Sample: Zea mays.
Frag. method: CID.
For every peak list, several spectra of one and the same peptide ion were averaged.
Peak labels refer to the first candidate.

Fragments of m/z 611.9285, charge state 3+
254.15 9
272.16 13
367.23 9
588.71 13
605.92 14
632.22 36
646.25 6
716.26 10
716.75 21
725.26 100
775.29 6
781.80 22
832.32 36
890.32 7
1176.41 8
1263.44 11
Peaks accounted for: y5 (646.25), y6 +E (775.29), y7 +D (890.32), y10 +GND (1176.41), y10++ (588.71), y11 +S (1263.44), y11++ (632.22), y12++ +W (725.26), y13++ +I (781.80), y14++ +T (832.32), b3 +GIT (272.16), y12-H2O++ (716.26), y12-NH3++ (716.75), b3-H2O (254.15), b4-H2O (367.23), precursor-H2O+++ (605.92)
Potential peptides:
1) GITIWSGNDDEC(cam)HDSK (secure)
Bond coverage: 8 of 15 | Stretches of unproven order: G1-I2, G7-D9, C12-K16